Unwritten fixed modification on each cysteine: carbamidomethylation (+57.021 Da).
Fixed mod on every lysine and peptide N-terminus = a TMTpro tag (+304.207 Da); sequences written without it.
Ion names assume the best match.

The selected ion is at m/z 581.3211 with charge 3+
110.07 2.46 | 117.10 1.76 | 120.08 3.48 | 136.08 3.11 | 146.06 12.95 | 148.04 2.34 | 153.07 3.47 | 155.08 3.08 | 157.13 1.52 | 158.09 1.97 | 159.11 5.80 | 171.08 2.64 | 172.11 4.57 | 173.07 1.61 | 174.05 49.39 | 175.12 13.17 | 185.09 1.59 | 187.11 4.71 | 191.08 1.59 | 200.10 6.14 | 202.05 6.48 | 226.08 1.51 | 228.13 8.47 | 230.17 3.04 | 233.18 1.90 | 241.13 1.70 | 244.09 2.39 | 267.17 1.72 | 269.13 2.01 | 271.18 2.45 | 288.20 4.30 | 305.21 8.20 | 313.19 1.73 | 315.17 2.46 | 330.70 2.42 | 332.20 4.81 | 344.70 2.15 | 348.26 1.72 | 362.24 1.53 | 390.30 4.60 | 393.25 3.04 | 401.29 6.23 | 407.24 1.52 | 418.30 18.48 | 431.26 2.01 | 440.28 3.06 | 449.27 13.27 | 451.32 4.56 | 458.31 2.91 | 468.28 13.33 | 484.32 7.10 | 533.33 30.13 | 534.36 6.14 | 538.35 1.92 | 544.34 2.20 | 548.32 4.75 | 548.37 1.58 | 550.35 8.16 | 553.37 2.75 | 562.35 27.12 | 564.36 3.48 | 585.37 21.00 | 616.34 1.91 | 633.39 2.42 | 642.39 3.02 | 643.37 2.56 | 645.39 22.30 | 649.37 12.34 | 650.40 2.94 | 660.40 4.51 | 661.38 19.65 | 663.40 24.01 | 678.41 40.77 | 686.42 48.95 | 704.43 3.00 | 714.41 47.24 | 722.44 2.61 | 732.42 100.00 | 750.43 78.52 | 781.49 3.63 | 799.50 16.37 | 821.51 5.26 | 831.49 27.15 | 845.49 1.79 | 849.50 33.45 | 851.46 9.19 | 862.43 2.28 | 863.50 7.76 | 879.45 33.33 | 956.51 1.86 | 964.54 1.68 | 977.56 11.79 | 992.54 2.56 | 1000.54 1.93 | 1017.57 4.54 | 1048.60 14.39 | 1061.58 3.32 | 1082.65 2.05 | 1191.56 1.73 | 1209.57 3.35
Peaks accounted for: 175.12 (y1 +R) | 288.20 (y2 +L) | 401.29 (y3 +L) | 548.32 (y4 +M[Oxidation]) | 649.37 (y5 +T) | 863.50 (y7 +LT) | 418.30 (b1 +L) | 533.33 (b2 +D) | 661.38 (b3 +Q) | 879.45 (b4 +W[Dioxidation]) | 992.54 (b5 +L) | 158.09 (y1-NH3) | 271.18 (y2-NH3) | 484.32 (y4-CH4SO) | 585.37 (y5-CH4SO) | 686.42 (y6-CH4SO) | 799.50 (y7-CH4SO) | 845.49 (y7-H2O) | 1017.57 (y8-CH4SO) | 643.37 (b3-H2O) | 862.43 (b4-NH3) | 390.30 (a1) | 633.39 (a3) | 851.46 (a4) | 964.54 (a5) | 305.21 (tag ion)
Assignment: LDQW[Dioxidation]LTTM[Oxidation]LLR
P(correct): 0.90
Elemental formula: C71[13C]7H129N17[15N]2O23S
Calculated monoisotopic mass: 1740.9405 Da
Matched intensity: 29%
Cleavages seen: 10 of 10
Observed mass: 1740.941 Da
Residues whose order the peaks leave open: none

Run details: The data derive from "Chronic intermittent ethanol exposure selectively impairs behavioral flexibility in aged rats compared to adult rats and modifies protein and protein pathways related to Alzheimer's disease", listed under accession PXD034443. The biological source of the sample is Rattus norvegicus. The sample: material: hippocampus; time: aged (70 weeks old at start); tmt mix: ethanol gavage and water gavage rats; fraction: 6. The digesting enzyme was trypsin. Analysis was carried out on Q Exactive HF.